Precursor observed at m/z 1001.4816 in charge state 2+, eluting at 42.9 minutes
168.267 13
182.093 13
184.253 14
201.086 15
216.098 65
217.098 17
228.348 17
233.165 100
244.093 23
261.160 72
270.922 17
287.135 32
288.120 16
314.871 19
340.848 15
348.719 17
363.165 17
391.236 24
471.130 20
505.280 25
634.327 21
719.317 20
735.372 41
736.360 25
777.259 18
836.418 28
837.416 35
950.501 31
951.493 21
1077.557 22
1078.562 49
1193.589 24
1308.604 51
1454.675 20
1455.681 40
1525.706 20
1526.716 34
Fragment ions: 391.236 [y3 +MLK], 736.360 [y6 +TEN[+0.9840]], 837.416 [y7 +T], 950.501 [y8 +I], 1078.562 [y10 +GA], 1193.589 [y11 +D], 1308.604 [y12 +D], 1455.681 [y13 +F], 1526.716 [y14 +A], 261.160 [b2 +LF], 719.317 [y6-NH3], 233.165 [a2], 216.098 [internal SQ], 244.093 [internal DGA], 287.135 [internal SQA]
Leading candidate: LFSQAFDDGAITTEN[+0.9840]MLK
Estimated probability: 0.25

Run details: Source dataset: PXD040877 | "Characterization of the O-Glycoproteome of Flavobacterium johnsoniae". The specimen is from Flavobacterium johnsoniae UW101. Recorded for this sample: strain: UW101; extract: SDS-PAGE gel bands, trypsin digest. The proteins underwent trypsin digestion. Acquisition instrument: Orbitrap Fusion Lumos.